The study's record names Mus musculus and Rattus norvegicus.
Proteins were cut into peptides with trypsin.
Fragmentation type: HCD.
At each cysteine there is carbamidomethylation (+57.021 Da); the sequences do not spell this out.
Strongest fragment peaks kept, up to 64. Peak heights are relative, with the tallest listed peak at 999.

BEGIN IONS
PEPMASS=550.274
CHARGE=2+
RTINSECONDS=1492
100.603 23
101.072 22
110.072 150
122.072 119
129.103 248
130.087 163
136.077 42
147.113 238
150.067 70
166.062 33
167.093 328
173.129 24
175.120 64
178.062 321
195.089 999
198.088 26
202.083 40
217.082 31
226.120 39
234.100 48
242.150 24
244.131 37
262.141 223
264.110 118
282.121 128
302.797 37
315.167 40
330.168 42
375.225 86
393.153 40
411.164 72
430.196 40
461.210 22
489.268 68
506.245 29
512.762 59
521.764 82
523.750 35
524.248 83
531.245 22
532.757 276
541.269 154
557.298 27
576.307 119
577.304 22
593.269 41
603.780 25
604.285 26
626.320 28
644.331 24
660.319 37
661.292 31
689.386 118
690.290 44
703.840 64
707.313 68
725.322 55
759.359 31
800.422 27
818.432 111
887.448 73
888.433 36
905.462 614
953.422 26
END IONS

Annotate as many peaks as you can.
[(110.072, "Imm-H"), (129.103, "y1-H2O+"), (130.087, "y1-NH3+"), (147.113, "y1+"), (167.093, "a2+"), (195.089, "b2+"), (202.083, "int(SN)"), (217.082, "int(SE)"), (244.131, "y2-H2O+"), (262.141, "y2+"), (264.110, "b3-H2O+"), (282.121, "b3+"), (315.167, "int(LSN)"), (330.168, "int(SEL)"), (375.225, "y3+"), (393.153, "b4-H2O+"), (411.164, "b4+"), (430.196, "int(SNLD)"), (489.268, "y4+"), (512.762, "y9-H2O++"), (521.764, "y9++"), (524.248, "b5+"), (541.269, "precursor-H2O++"), (576.307, "y5+"), (593.269, "b6-H2O+"), (689.386, "y6+"), (707.313, "b7-H2O+"), (725.322, "b7+"), (800.422, "y7-H2O+"), (818.432, "y7+"), (887.448, "y8-H2O+"), (888.433, "y8-NH3+"), (905.462, "y8+")]

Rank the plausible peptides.
GHSELSNLDK (confidence 99%)

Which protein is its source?
Excitatory amino acid transporter 3 (Slc1a1, P51906, Mus musculus), residues 40 to 49 (not unique: other genes encoding it, 1).

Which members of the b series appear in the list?
b2, b3, b4, b5 and b7.

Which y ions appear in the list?
y1, y2, y3, y4, y5, y6, y7, y8 and y9.

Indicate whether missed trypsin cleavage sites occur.
Zero missed sites.